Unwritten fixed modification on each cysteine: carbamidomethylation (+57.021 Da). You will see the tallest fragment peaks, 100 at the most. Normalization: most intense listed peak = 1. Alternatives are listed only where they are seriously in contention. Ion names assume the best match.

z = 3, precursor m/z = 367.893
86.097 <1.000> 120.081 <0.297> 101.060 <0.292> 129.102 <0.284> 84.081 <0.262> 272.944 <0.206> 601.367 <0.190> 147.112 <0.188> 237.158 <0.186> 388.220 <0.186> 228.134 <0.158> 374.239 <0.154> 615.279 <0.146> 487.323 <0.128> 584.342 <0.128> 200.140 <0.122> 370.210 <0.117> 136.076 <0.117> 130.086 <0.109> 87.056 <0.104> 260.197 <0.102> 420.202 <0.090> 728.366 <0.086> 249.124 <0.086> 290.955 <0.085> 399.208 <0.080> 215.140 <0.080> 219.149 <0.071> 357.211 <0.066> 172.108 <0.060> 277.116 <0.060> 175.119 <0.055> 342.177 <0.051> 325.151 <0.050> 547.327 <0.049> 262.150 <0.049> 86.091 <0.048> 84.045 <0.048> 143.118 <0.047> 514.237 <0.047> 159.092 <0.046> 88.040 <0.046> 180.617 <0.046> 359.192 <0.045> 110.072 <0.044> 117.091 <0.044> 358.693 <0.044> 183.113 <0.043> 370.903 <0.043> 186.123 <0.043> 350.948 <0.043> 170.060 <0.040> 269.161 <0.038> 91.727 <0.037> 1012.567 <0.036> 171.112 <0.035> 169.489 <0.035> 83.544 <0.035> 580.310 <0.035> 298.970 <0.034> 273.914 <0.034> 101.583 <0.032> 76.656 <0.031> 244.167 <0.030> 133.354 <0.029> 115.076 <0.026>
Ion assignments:
147.11	y1
260.20	y2
374.24	y3
487.32	y4
244.17	y4²⁺
601.37	y5
186.12	b2
388.22	b4
129.10	y1-H2O
130.09	y1-NH3
357.21	y3-NH3
584.34	y5-NH3
269.16	b3-H2O
370.21	b4-H2O
342.18	internal NIN
84.08	immonium K-NH3
86.10	immonium L/I
87.06	immonium N
First choice: GKTTLNINIK (very strong)
Modifications: none
Elemental formula: C48H88N14O15
Bond coverage: 7 of 9
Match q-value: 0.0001
Protein's organism: Bacillus atrophaeus
Measured neutral mass: 1100.657 Da
Residues the ladder does not order: G1-K2

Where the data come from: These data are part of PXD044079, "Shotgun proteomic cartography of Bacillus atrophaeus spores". Source species: Bacillus atrophaeus ATCC 9372. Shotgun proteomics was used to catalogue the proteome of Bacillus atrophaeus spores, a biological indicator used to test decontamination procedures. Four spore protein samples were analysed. Sample details: strain: ATCC 9372; material: spores; extract: SDS-PAGE single band, trypsin digest. Protein digestion was performed with trypsin. The experiment used Q Exactive HF as its mass spectrometer.